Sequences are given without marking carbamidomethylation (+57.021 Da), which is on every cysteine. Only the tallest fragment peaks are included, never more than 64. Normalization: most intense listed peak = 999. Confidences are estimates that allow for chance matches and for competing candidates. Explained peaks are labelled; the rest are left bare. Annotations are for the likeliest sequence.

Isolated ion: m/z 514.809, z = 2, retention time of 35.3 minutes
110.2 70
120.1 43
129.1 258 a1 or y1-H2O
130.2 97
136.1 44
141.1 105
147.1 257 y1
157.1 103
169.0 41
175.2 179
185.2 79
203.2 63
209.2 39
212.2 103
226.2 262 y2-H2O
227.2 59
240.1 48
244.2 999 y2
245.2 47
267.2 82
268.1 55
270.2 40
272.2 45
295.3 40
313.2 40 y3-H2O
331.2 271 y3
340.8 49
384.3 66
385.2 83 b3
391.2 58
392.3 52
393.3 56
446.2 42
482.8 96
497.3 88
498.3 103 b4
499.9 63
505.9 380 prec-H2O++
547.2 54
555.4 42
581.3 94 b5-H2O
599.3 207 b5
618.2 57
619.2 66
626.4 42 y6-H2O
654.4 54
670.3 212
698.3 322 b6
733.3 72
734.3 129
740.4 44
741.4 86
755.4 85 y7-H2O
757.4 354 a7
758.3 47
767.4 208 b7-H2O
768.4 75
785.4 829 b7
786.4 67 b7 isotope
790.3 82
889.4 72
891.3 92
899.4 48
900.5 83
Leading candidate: RVEITVSPK
Probability: 99%
Calculated monoisotopic mass: 1027.6026 Da
Intensity explained: 60%
Organism: Salmonella phage
Measured neutral mass: 1027.603 Da

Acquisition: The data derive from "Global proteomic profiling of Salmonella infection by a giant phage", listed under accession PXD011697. Organism of origin: Salmonella phage SPN3US. Sample details: material: cells; medium: M9CA medium with glucose. Digestion enzyme: trypsin. Instrument = Orbitrap Fusion Lumos. Fragments were measured at unit resolution, so match them within 0.5 m/z.